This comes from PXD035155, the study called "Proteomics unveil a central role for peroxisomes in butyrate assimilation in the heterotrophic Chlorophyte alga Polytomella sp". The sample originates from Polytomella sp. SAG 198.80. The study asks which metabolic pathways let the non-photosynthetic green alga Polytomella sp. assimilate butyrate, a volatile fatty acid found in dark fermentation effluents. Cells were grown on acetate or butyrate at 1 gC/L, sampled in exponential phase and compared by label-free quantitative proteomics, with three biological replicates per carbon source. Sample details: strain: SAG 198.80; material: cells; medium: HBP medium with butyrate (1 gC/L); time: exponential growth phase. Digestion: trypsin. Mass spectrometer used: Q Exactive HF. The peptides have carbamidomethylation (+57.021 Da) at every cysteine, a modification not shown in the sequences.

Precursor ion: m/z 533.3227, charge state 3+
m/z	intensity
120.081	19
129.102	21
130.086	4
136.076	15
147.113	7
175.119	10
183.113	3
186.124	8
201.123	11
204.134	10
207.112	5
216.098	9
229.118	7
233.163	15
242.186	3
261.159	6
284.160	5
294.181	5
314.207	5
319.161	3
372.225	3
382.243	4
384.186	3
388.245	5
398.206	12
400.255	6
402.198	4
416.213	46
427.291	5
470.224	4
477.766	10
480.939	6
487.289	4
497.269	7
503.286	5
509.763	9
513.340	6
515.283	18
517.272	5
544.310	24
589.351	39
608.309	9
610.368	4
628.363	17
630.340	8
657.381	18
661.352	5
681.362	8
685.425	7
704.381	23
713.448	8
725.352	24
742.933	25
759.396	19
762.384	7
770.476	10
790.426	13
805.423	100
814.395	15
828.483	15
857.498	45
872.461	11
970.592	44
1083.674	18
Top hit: IDTGKLLSLLKPDGK, 99%
Modifications: none; Elemental formula: C72H128N18O22; Monoisotopic mass: 1596.9451 Da; Backbone bonds with an ion: 11 of 14; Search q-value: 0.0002; Precursor neutral mass: 1596.946 Da; Residues the ladder does not order: T3-K5
Annotated peaks:
120.081	19	?
129.102	21	y1-H2O
130.086	4	y1-NH3
136.076	15	?
147.113	7	y1
175.119	10	?
183.113	3	?
186.124	8	y2-H2O
201.123	11	a2
204.134	10	y2
207.112	5	?
216.098	9	?
229.118	7	b2
233.163	15	?
242.186	3	internal KL
261.159	6	?
284.160	5	?
294.181	5	?
314.207	5	internal LLS
319.161	3	y3
372.225	3	?
382.243	4	?
384.186	3	?
388.245	5	?
398.206	12	y4-H2O
400.255	6	internal TGKL
402.198	4	internal DTGK
416.213	46	y4
427.291	5	internal LLSL
470.224	4	?
477.766	10	?
480.939	6	?
487.289	4	a5
497.269	7	b5-H2O
503.286	5	?
509.763	9	?
513.340	6	?
515.283	18	b5
517.272	5	?
544.310	24	y5
589.351	39	?
608.309	9	?
610.368	4	?
628.363	17	b6
630.340	8	?
657.381	18	?
661.352	5	?
681.362	8	?
685.425	7	y13^2
704.381	23	?
713.448	8	?
725.352	24	?
742.933	25	y14^2
759.396	19	?
762.384	7	?
770.476	10	y7
790.426	13	?
805.423	100	?
814.395	15	?
828.483	15	b8
857.498	45	y8
872.461	11	?
970.592	44	y9
1083.674	18	y10